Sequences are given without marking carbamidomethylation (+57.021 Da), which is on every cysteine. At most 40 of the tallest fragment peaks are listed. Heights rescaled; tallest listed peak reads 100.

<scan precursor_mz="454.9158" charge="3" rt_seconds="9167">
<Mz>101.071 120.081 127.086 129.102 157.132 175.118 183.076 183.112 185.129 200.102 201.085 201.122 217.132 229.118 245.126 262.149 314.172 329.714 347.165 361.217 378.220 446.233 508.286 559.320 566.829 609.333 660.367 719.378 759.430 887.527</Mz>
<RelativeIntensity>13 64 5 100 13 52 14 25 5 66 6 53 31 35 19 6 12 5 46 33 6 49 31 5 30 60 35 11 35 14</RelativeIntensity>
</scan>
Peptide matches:
  AQIAELQTFVSR - 99%
Chemical formula: C60H99N17O19 | Monoisotopic mass: 1361.7303 Da | Precursor mass error: -3.5 ppm | Bond coverage: 6 of 11 | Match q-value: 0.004 | Protein match: Probable ATP-binding protein YbiT (ybiT, Q88IR3) | Location: 260-271 | Protein's organism: Pseudomonas putida
Peak identities: 101.071 Q immonium | 120.081 F immonium | 157.132 int(IA-CO) | 175.118 y1 | 183.076 b2-NH3 | 185.129 int(IA) | 200.102 b2 | 201.085 int(AE) | 245.126 y2-NH3 | 262.149 y2 | 314.172 int(IAE) | 361.217 y3 | 508.286 y4 | 609.333 y5 | 719.378 y6-H2O

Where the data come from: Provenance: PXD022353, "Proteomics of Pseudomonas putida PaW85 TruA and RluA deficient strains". The sample comes from Pseudomonas putida KT2440. Proteins were cut into peptides with trypsin. The mass spectrometer was LTQ Orbitrap XL.